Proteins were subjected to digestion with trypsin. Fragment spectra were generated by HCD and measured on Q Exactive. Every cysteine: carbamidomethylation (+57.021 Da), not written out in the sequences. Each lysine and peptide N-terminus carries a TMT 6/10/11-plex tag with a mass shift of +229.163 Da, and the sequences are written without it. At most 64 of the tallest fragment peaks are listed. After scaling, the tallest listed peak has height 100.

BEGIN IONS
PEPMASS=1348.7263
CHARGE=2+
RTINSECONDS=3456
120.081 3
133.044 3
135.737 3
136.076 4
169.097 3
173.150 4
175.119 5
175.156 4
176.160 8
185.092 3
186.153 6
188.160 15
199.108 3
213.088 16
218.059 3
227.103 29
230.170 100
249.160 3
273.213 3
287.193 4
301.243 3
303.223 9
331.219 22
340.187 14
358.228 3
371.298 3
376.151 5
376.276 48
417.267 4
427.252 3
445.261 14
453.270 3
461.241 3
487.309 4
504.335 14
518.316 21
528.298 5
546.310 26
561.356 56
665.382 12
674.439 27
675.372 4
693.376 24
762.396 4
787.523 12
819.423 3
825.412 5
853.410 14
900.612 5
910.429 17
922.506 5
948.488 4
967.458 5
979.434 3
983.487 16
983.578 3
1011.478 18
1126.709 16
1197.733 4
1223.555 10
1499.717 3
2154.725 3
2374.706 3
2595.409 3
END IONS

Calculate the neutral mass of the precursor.
Evaluating 2 × (m/z − 1.00728) gives 2695.438 Da.

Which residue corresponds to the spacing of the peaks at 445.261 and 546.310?
The distance between the peaks is 101.049, which fits the residue mass of threonine (T), 101.048.

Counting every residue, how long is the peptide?
20 residues in total.

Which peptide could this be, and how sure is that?
TNTFCGTPDYIAPEILLGQK - very high, 99%

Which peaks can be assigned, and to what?
120.081  Imm-F
133.044  Imm-C(cam)
136.076  Imm-Y
169.097  internal AP
185.092  internal PD-CO
199.108  internal TP
213.088  internal PD
218.059  internal CG
227.103  internal PE
230.170  whole tag
303.223  a1
331.219  b1
340.187  internal PEI
376.151  internal PDY
376.276  y1
417.267  a2
427.252  b2-H2O
445.261  b2
453.270  internal PEIL
487.309  y2-NH3
504.335  y2
518.316  a3
528.298  b3-H2O
546.310  b3
561.356  y3
665.382  a4
674.439  y4
675.372  b4-H2O
693.376  b4
787.523  y5
825.412  a5
853.410  b5
900.612  y6
910.429  b6
983.487  a7
1011.478  b7
1126.709  y8
1197.733  y9
1223.555  b9
1499.717  b11

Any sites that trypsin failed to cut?
No.

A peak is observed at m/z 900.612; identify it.
The signal at m/z 900.612 corresponds to y6, namely the last 6 residues (ILLGQK), charge 1+.